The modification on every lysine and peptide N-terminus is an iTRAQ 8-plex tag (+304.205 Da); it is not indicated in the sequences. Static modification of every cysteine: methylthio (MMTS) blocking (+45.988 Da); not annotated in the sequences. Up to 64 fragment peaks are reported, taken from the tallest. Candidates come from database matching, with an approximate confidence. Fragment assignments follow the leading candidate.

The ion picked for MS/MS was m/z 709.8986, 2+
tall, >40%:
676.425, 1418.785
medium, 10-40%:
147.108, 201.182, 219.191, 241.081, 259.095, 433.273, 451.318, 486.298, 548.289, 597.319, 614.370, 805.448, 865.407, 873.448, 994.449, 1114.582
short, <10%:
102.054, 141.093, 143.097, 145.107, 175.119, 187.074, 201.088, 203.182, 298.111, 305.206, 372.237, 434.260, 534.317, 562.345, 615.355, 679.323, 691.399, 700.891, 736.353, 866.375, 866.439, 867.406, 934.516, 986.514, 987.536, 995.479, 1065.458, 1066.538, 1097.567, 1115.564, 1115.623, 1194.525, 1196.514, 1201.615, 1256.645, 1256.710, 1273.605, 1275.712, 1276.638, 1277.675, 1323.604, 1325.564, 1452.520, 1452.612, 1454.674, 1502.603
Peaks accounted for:
y1+ +R 175.119
y4+ +PTI 486.298
y5+ +Q 614.370
y8+ +SGD 873.448
y9+ +L 986.514
b1+ +Q 433.273
b5+ 805.448
b8-NH3+ 1114.582
parent-H2O++ 700.891
Peptide call: QLSGDQPTIR
Confidence: 0.98
Other candidates: nothing close
Mass error: -0.4 ppm
Share of listed intensity explained: 20%
Bond coverage: 5 of 9
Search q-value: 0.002
Protein's organism: Homo sapiens
Neutral mass: 1417.783 Da

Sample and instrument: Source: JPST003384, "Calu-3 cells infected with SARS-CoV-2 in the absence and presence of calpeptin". Species of origin: Homo sapiens. Proteolytic enzyme: trypsin. Spectra from TripleTOF 5600.